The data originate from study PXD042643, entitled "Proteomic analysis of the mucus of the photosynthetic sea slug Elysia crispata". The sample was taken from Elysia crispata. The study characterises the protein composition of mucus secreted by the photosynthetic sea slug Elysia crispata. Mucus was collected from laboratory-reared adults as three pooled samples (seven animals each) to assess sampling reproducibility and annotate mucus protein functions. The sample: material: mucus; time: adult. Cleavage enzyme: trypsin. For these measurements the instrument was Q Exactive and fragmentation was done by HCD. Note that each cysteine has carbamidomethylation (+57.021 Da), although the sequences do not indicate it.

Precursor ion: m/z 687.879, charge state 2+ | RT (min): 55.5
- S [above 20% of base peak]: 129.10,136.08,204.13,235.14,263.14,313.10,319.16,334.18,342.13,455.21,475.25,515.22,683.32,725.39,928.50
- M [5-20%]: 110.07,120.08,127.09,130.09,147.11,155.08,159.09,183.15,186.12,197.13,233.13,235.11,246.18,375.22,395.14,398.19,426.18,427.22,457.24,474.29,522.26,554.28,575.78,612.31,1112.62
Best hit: VYALPEDIVEVK
Match confidence: near certain
Modifications: none; Elemental formula: C64H103N13O20; Theoretical neutral mass: 1373.7442 Da; Intensity explained: 57%; Cleavages seen: 7 of 11; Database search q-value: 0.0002; From protein: Fimbrin (RRG08_033962, A0AAE0YRL4); Species: Elysia crispata; Observed mass: 1373.743 Da
Marked peaks: 129.10 y1-H2O, 130.09 y1-NH3, 136.08 imm Y, 147.11 y1, 235.11 internal YA, 235.14 a2, 246.18 y2, 263.14 b2, 334.18 b3, 342.13 internal PED, 375.22 y3, 455.21 internal LPED, 474.29 y4, 554.28 internal PEDIV, 683.32 internal PEDIVE, 928.50 y8, 1112.62 y10